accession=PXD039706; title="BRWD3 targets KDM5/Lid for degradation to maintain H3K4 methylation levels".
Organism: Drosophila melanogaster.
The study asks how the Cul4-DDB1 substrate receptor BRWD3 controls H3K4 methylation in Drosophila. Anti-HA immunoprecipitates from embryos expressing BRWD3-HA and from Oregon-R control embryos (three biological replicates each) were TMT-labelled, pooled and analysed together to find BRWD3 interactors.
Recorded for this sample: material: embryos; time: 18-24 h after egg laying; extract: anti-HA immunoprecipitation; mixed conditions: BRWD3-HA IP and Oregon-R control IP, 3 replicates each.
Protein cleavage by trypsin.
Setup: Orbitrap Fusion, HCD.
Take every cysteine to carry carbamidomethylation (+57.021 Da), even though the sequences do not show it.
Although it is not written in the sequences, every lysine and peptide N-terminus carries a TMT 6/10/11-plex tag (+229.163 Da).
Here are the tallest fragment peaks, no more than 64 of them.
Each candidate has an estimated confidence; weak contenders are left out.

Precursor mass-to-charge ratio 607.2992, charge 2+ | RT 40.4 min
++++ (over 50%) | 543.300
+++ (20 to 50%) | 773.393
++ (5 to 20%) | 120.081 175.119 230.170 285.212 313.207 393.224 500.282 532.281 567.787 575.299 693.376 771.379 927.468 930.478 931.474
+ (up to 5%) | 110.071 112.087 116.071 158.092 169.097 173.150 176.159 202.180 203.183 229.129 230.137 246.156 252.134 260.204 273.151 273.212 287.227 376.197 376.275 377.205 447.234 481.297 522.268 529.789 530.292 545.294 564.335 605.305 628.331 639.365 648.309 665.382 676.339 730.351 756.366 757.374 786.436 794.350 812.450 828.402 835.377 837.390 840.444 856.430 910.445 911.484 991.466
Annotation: 112.087: immonium R-NH3, 120.081: immonium F, 158.092: y1-NH3, 175.119: y1, 229.129: y2-NH3, 230.170: cleaved tag, 246.156: y2, 376.197: y3-NH3, 377.205: b1, 393.224: y3, 481.297: b3-CH4SO, 522.268: y4, 545.294: b3, 575.299: precursor-CH4SO++, 605.305: y5-CH4SO, 628.331: b4-CH4SO, 676.339: y6-CH4SO, 757.374: b5-CH4SO, 773.393: y7-CH4SO, 837.390: y7
Sequence: M(+15.99)PAM(+15.99)EFAR - 90%
Molecular formula: C49[13C]4H85N12[15N]O15S2; Precursor error: +0.4 ppm; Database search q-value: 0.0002; Source protein: Proliferating cell nuclear antigen (PCNA, P17917); Organism: Drosophila melanogaster; Measured neutral mass: 1212.584 Da; Residues the ladder does not order: P2-A3